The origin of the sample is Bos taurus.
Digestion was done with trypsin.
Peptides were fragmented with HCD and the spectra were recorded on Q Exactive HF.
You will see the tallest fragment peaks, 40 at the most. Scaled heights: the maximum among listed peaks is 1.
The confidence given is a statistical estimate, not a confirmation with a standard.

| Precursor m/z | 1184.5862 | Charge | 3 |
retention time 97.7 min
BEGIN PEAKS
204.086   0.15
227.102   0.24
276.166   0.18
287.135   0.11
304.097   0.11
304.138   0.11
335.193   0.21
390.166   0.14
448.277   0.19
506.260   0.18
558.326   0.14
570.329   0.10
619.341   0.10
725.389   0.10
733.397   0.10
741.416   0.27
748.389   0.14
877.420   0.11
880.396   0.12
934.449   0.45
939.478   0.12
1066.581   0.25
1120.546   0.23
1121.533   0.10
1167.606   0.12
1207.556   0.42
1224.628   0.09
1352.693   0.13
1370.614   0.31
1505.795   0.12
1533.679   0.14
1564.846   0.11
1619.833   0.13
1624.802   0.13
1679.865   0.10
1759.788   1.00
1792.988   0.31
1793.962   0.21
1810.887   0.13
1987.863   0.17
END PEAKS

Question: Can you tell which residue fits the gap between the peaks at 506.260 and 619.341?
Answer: They sit 113.081 apart, and that matches leucine or isoleucine (L/I) (residue mass 113.084).

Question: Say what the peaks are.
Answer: 276.166 (y2); 506.260 (y4); 619.341 (y5); 748.389 (y6); 877.420 (y7); 934.449 (y8); 1120.546 (y9); 1207.556 (y10); 1370.614 (y11); 1533.679 (y12); 1759.788 (y14); 880.396 (y14(2+)); 1987.863 (y16); 741.416 (b7); 1066.581 (b10); 1167.606 (b11); 1224.628 (b12); 1352.693 (b13); 733.397 (b14(2+)); 1564.846 (b15); 1679.865 (b16); 1792.988 (b17); 227.102 (internal EP); 287.135 (internal TGQ); 390.166 (internal PEY)

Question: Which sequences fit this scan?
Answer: KLGALEEPEVTGQLVDLPEYYSWGEELTETR
Confidence: very high, 99%
Other possibilities: none in contention

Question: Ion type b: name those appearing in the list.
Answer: b7, b10, b11, b12, b13, b14, b15, b16 and b17.

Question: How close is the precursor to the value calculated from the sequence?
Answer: The theoretical value, m/z 1184.5858, yields a relative error of +0.4 ppm.

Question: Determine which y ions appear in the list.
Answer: y2, y4, y5, y6, y7, y8, y9, y10, y11, y12, y14 and y16.